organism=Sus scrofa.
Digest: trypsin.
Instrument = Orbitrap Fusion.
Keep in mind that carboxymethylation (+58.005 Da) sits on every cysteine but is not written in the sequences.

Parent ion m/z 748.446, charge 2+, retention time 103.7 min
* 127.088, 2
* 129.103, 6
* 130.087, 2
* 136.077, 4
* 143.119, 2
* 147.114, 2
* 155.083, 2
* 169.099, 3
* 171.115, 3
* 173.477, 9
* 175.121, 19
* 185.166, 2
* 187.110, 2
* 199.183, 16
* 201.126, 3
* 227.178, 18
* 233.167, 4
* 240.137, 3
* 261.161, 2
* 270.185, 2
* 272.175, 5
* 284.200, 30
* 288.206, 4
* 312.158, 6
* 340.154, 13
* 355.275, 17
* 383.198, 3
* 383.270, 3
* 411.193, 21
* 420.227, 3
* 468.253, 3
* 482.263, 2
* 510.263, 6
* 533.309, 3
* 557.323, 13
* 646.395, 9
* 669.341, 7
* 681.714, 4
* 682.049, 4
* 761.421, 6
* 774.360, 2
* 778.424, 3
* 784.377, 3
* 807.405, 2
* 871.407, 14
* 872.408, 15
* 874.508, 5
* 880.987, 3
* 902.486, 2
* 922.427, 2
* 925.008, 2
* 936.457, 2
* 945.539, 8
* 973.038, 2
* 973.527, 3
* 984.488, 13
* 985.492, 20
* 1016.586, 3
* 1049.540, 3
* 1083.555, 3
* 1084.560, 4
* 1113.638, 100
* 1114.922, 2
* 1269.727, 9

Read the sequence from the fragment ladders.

For precursor m/z 748.446 and charge 2+: neutral mass 1494.877 Da.

Start at 19.018 (water plus a proton) and follow the y series from the C-terminus:
y1 175.121: +156.103 = R
y 420.227: +245.106 = a gap, left open
y 533.309: +113.082 = L/I
y 646.395: +113.086 = L/I
y 761.421: +115.026 = D
y 874.508: +113.087 = L/I
y 945.539: +71.031 = A
y 1016.586: +71.047 = A
y 1113.638: +97.052 = P
y 1269.727: +156.089 = a gap that may be R, or G + V (this step gives no order)
Spacing between the final y ion and MH+: 226.16 = a mass that would fit L/I + L/I

b ions, from the N-terminus, starting at a proton (1.007):
b2 227.178: +226.171 = a mass that would fit L/I + L/I
b3 284.200: +57.022 = G
b4 383.270: +99.070 = V

Sequence with mass gaps: [226.171 Da]GVPAALDLL[245.106 Da]R. L is written for L/I.

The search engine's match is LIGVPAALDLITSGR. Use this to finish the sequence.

LI weighs 226.168, for the gap of 226.171.
TSG weighs 245.101, for the gap of 245.106.
Peptide mass: 1494.877 Da (calculated).

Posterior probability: 0.99
Ion assignments: 175.12 is y1, 420.23 is y4, 533.31 is y5, 646.40 is y6, 761.42 is y7, 874.51 is y8, 945.54 is y9, 1016.59 is y10, 1113.64 is y11, 557.32 is y11^2, 1269.73 is y13, 227.18 is b2, 284.20 is b3, 383.27 is b4, 199.18 is a2, 355.28 is a4, 143.12 is internal IG-CO, 169.10 is internal PA, 171.12 is internal IG, 240.14 is internal PAA, 270.19 is internal IGV, 468.25 is internal PAALD